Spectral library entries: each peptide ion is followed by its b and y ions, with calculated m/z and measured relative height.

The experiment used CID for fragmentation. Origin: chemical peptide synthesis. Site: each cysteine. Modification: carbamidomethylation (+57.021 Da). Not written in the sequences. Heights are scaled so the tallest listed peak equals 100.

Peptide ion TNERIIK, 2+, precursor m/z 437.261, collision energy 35
147.11	16	y1
216.10	1	b2
251.12	1	b4++
260.20	7	y2
265.19	1	y4++
307.67	1	b5++
329.72	1	y5++
345.14	1	b3
364.21	1	b6++
373.28	1	y3
386.74	1	y6++
501.24	1	b4
529.38	1	y4
614.33	35	b5
658.42	1	y5
727.41	100	b6
772.47	1	y6

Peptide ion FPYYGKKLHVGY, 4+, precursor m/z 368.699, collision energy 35
182.08	9	y1
238.12	1	y4++
239.10	2	y2
245.13	1	b2
282.17	1	y7+++
295.49	1	b7+++
301.18	1	y8+++
333.19	1	b8+++
338.17	1	y3
358.71	2	y6++
378.87	1	b9+++
408.19	1	b3
409.89	10	y10+++
411.90	5	b10+++
430.90	50	b11+++
442.24	100	y11+++
442.74	100	b7++
451.27	4	y8++
475.23	1	y4
499.28	1	b8++
532.80	3	y9++
567.81	1	b9++
571.26	1	b4
588.31	1	y5
614.33	1	y10++
617.34	1	b10++
628.28	1	b5
716.41	1	y6
756.37	1	b6
884.47	1	b7

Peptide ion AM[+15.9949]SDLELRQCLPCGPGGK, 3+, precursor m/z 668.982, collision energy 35
204.13	1	y2
208.12	1	y5++
219.08	3	b2
261.16	1	y3
288.13	1	y6++
306.11	1	b3
336.66	3	y7++
358.21	2	y4
393.20	1	y8++
415.23	3	y5
421.14	2	b4
466.73	1	b8++
473.22	1	y9++
530.76	1	b9++
534.22	2	b5
537.25	1	y10++
575.26	4	y6
610.77	7	b10++
615.30	9	y11++
663.27	5	b6
672.31	4	y7
736.36	12	y13++
776.35	2	b7
785.40	4	y8
792.90	13	y14++
795.86	2	b13++
824.37	1	b14++
850.42	14	y15++
872.89	1	b15++
893.93	100	y16++
901.41	1	b16++
929.92	2	b17++
932.45	1	b8
945.43	2	y9
967.45	1	y17++
1060.51	1	b9
1073.49	1	y10
1220.54	1	b10
1333.62	1	b11

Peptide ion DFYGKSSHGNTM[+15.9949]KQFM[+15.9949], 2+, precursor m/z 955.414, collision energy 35
313.12	4	y2
426.17	6	b3
441.18	5	y3
483.19	4	b4
490.22	1	b9++
547.24	7	b10++
563.24	1	y9++
569.28	4	y4
606.76	1	y10++
611.28	4	b5
650.28	3	y11++
671.28	2	b12++
698.31	6	b6
716.31	2	y5
735.33	6	b13++
742.83	12	y13++
785.35	12	b7
799.36	23	b14++
817.36	11	y6
872.89	85	b15++
897.90	100	y15++
931.40	8	y7
979.43	3	b9
988.42	10	y8
1093.47	8	b10
1125.48	7	y9
1194.52	4	b11
1212.51	5	y10
1299.55	12	y11
1341.55	6	b12
1427.64	1	y12
1469.65	8	b13
1484.66	3	y13
1597.71	3	b14
1647.73	1	y14
1744.77	7	b15

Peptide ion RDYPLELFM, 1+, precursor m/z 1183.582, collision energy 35
435.20	3	b3
532.25	2	b4
645.34	16	b5
749.39	6	y6
774.38	100	b6
887.46	18	b7
912.45	19	y7
1027.48	1	y8
1034.53	42	b8

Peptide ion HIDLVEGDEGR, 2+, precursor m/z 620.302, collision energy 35
175.12	1	y1
232.14	5	y2
251.15	23	b2
354.19	1	b6++
361.18	22	y3
366.18	8	b3
381.17	1	y7++
437.72	1	y8++
440.21	1	b8++
476.21	1	y4
479.26	11	b4
495.23	1	y9++
533.23	19	y5
533.25	19	b10++
551.77	2	y10++
578.33	17	b5
662.27	26	y6
707.37	13	b6
761.34	22	y7
764.39	1	b7
874.43	18	y8
879.42	19	b8
989.45	100	y9
1008.46	6	b9
1065.48	1	b10
1102.54	15	y10

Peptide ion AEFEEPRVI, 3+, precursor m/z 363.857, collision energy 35
132.10	31	y1
201.09	25	b2
231.17	20	y2
307.19	15	y5++
387.27	3	y3
430.20	3	b7++
445.24	100	y7++
479.74	55	b8++
484.32	4	y4
509.76	33	y8++
613.37	7	y5
703.29	1	b6
859.39	1	b7

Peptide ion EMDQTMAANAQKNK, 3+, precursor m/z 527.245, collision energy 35
195.13	2	y3++
259.16	1	y4++
261.09	2	b2
261.16	2	y2
294.68	2	y5++
351.70	5	y6++
376.12	1	b3
387.22	8	y7++
389.25	1	y3
422.74	35	y8++
488.26	29	y9++
504.18	3	b4
538.78	100	y10++
588.35	5	y5
602.81	25	y11++
605.22	1	b5
660.29	79	b12++
660.32	79	y12++
702.39	1	y6
717.31	2	b13++
725.84	2	y13++
773.43	1	y7
807.30	1	b7
844.46	1	y8
878.34	1	b8
975.50	1	y9
1076.55	1	y10
1191.48	1	b11

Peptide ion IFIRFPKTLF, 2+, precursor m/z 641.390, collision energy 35
261.16	31	b2
279.17	26	y2
374.24	2	b3
376.72	1	y6++
380.22	5	y3
451.78	13	b7++
454.77	4	y7++
502.31	67	b8++
508.31	8	y4
511.31	12	y8++
530.34	45	b4
584.85	30	y9++
605.37	39	y5
677.41	44	b5
752.43	12	y6
774.47	8	b6
902.56	100	b7
908.54	10	y7
1003.61	26	b8
1021.62	18	y8
1116.69	24	b9
1168.69	6	y9

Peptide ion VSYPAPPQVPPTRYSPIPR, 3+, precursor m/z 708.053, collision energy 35
272.17	1	y2
285.17	1	y5++
350.17	2	b3
366.71	1	y6++
385.26	1	y3
447.22	2	b4
482.31	1	y4
495.28	1	y8++
518.26	6	b5
569.34	2	y5
592.33	34	y10++
615.31	3	b6
695.88	5	b13++
732.40	2	y6
754.42	2	y13++
777.41	1	b14++
802.95	34	y14++
838.47	7	y15++
840.43	1	b8
869.45	1	b16++
886.99	100	y16++
939.49	4	b9
968.53	6	y17++
974.52	2	b18++
989.55	2	y8
1012.04	1	y18++
1036.55	1	b10
1086.61	1	y9
1133.60	1	b11
1183.66	1	y10
1234.65	1	b12
1282.73	1	y11
1390.75	1	b13
1410.79	1	y12